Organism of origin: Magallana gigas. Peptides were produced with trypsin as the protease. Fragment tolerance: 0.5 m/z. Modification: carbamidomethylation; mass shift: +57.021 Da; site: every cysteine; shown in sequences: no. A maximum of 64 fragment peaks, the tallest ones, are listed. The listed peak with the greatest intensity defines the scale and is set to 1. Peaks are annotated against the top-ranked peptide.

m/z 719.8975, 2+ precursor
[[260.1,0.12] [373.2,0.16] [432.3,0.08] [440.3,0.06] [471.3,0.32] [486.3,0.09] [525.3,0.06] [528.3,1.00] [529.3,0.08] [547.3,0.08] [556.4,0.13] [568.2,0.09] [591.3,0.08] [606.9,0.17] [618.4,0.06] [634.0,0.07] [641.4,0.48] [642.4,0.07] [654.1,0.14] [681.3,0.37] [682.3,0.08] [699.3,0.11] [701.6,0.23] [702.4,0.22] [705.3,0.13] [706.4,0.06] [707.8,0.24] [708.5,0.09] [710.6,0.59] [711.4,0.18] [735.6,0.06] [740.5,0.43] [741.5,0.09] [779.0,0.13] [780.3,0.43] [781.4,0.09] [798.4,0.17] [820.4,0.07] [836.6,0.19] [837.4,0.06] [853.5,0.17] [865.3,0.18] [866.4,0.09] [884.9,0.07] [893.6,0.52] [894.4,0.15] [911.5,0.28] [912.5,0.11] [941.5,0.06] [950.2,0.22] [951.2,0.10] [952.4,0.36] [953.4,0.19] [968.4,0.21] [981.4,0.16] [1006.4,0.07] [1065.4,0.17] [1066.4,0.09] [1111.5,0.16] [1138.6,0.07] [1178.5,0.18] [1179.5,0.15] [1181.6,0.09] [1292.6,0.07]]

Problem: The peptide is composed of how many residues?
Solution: Its length is 13 residues.

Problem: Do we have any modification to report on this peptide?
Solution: No, none to report.

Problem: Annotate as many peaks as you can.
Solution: {"528.3": "y5", "710.6": "precursor-H2O^2", "641.4": "y6", "780.3": "b7-H2O", "740.5": "y7", "681.3": "b6-H2O", "471.3": "y4", "911.5": "b8", "968.4": "b9", "798.4": "b7", "853.5": "y8", "1065.4": "b10", "699.3": "b6", "912.5": "b8 M+1", "781.4": "b7-H2O M+1", "568.2": "b5-H2O", "741.5": "y7 M+1", "1066.4": "b10 M+1", "1181.6": "y11", "529.3": "y5 M+1", "591.3": "y11^2", "642.4": "y6 M+1", "1292.6": "b12", "440.3": "b4-H2O"}

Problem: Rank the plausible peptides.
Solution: EQAEQIVLGPQVK
Posterior probability: 0.99